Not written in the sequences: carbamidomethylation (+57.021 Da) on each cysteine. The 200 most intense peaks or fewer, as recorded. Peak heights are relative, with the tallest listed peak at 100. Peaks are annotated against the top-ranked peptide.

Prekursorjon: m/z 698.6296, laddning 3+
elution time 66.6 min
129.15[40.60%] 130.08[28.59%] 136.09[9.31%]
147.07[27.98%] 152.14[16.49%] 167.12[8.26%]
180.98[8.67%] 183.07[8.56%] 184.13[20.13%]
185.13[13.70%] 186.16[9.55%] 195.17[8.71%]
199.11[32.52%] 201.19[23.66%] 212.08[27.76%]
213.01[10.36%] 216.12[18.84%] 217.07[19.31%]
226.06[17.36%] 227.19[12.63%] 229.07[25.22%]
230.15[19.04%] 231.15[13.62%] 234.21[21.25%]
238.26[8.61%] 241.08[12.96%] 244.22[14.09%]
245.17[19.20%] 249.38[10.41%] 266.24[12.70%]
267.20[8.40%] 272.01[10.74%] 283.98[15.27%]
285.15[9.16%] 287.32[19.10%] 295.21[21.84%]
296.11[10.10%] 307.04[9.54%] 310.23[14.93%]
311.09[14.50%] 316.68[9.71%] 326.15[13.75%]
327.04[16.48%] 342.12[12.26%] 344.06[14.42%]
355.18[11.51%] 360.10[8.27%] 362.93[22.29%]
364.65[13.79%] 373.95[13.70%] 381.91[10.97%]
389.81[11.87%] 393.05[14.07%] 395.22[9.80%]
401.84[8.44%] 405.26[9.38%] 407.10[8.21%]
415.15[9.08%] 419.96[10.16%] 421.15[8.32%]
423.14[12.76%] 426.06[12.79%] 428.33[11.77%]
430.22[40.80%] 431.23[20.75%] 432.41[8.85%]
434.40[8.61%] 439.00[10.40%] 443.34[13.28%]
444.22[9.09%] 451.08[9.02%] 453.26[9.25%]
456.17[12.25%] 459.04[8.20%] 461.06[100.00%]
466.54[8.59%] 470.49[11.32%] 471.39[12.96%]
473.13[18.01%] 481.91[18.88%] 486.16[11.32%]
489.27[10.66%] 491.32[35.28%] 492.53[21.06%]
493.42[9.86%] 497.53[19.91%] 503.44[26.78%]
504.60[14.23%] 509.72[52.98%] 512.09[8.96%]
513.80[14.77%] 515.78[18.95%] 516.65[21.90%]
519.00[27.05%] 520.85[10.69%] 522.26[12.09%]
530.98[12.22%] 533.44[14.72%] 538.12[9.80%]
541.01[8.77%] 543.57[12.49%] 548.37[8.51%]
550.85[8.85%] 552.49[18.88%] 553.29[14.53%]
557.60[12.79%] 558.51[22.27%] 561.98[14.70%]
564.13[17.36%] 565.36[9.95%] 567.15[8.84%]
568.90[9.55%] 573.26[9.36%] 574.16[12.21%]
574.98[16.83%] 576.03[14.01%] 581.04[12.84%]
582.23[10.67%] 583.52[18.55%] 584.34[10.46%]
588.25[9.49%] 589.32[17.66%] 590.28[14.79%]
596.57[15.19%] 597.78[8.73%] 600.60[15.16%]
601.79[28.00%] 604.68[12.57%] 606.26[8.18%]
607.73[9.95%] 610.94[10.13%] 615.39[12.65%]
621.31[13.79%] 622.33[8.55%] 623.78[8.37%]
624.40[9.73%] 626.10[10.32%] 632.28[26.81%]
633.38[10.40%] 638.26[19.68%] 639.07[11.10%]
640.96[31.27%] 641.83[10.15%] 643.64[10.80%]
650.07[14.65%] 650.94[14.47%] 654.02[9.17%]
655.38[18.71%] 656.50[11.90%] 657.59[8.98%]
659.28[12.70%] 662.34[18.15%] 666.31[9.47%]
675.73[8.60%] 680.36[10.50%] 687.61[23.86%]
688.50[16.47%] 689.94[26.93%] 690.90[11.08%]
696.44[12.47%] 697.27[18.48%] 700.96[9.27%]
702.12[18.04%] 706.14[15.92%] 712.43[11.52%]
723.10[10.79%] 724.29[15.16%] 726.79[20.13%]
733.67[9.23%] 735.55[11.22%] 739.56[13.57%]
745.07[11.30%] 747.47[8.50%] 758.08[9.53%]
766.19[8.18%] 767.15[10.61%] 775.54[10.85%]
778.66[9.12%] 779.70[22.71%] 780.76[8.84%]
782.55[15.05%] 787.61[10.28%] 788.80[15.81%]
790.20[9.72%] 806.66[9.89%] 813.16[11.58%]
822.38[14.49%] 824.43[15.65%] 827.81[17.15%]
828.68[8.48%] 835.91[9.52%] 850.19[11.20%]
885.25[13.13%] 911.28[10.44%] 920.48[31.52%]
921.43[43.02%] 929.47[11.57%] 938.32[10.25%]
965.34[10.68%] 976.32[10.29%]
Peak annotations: 147.07 (y1 +K), 234.21 (y2 +S), 430.22 (y4 +PV), 655.38 (y6 +PK), 822.38 (y7 +S[+79.9663]), 921.43 (y8 +V), 509.72 (y9^2 +P), 229.07 (b2 +NN), 344.06 (b3 +D), 473.13 (b4 +E), 129.15 (y1-H2O), 920.48 (y9-H3PO4), 461.06 (y9-H3PO4^2 or y8^2)
Interpretation: NNDEEDDEDPVS[+79.9663]PKPVSK, probability 99%
Molecular formula: C82H129N22O40P
Monoisotopic mass: 2092.8474 Da
Bond coverage: 10 of 17
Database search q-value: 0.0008
Organism: Saccharomyces cerevisiae
Observed mass: 2092.867 Da
Order taken from the database: E5-D9, P13-K14, P15-V16

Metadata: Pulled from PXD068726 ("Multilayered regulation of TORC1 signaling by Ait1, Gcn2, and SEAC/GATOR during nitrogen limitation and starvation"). Derived from Saccharomyces cerevisiae. The proteins were cleaved with trypsin. MS used: Orbitrap Fusion Lumos. Low-resolution MS/MS; allow 0.5 m/z on fragment masses.